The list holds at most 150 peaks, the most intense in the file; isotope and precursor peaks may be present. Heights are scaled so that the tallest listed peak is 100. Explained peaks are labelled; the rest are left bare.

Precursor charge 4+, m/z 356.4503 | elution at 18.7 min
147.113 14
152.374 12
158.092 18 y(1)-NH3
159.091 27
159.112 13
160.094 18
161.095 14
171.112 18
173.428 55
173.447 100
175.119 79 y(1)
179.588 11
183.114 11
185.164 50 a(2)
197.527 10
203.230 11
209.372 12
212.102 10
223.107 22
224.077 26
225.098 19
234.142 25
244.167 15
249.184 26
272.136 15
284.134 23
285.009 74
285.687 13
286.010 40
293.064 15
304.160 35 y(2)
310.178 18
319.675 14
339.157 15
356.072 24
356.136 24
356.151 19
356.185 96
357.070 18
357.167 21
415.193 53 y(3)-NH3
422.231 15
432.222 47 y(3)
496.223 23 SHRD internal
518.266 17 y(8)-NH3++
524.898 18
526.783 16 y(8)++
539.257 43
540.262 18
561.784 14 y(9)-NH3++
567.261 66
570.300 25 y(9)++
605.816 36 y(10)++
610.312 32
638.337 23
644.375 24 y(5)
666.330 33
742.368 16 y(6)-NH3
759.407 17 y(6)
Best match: LVASHRDVLQER [99%]
PTMs: none
Monoisotopic mass: 1421.7739 Da
Precursor mass error: -1.3 ppm
Bond coverage: 8 of 11
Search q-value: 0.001
Protein: 30S ribosomal protein S1 (rpsA, Q18AI4)
Organism: Clostridioides difficile

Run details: Sample organism: Clostridioides difficile 630. Sample conditions: strain: 630; material: cell lysate; extract: RNA-bait pull-down eluate (streptavidin beads). Digestion of the proteins employed trypsin. MS2 spectra: HCD, acquired on Orbitrap Fusion.